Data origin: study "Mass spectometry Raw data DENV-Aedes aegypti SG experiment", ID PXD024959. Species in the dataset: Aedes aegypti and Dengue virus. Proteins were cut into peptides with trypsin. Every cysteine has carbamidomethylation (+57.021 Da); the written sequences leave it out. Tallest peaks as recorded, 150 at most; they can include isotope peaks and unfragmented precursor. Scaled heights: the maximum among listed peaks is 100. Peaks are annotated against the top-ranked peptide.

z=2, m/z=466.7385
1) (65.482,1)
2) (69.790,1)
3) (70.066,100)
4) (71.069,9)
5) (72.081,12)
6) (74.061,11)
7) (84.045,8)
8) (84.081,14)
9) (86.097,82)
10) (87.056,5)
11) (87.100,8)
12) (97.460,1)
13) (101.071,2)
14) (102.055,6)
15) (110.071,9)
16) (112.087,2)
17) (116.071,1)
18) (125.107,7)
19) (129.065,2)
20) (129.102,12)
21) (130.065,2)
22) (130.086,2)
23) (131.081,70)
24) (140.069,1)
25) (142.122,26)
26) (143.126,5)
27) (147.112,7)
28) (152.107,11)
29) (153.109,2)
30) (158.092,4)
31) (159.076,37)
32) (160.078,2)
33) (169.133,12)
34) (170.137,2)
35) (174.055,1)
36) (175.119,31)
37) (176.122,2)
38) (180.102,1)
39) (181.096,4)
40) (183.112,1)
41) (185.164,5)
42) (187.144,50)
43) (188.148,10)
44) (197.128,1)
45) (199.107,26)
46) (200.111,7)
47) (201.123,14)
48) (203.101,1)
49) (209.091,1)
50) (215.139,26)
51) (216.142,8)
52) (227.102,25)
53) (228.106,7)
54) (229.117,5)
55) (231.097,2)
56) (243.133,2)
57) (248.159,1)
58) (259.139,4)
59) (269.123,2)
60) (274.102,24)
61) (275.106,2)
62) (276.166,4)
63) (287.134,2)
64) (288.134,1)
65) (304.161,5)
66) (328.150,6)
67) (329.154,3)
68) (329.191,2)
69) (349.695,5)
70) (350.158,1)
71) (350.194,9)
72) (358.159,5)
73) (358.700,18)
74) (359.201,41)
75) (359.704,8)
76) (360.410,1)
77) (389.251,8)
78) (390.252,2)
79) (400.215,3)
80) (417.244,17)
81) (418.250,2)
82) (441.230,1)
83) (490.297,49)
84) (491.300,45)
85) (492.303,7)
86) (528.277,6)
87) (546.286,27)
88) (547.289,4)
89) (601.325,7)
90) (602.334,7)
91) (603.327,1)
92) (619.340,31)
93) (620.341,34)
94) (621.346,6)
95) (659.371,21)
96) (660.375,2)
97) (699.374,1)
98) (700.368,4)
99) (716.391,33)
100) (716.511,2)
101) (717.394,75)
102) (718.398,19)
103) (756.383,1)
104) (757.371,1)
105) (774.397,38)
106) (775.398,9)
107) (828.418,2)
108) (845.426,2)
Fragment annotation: y1 +R 175.119, y2 +E 304.161, y3 +L 417.244, y4 +E 546.286, y5 +L 659.371, y6 +D 774.397, y7 +A 845.426, b2 +SA 159.076, b3 +D 274.102, y1-NH3 158.092, y2-NH3 287.134, y3-NH3 400.215, y4-H2O 528.277, y6-H2O 756.383, y6-NH3 757.371, a2 131.081, int DLE 358.159, imm E-H2O 84.045, imm L/I 86.097, imm E 102.055, imm R-NH3 112.087, imm L/I 13C 87.100, b2 13C 160.078, y1 13C 176.122, b3 13C 275.106, y3 13C 418.250, y4 13C 547.289, y5 13C 660.375, y6 13C 775.398
Candidate peptides:
* SADLELER | near certain
Molecular formula: C38H65N11O16
Precursor error: +1.5 ppm
Share of listed intensity explained: 32%
Backbone bonds with an ion: 7 of 7
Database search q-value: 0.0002
Precursor neutral mass: 931.462 Da
Order not shown by the fragments: none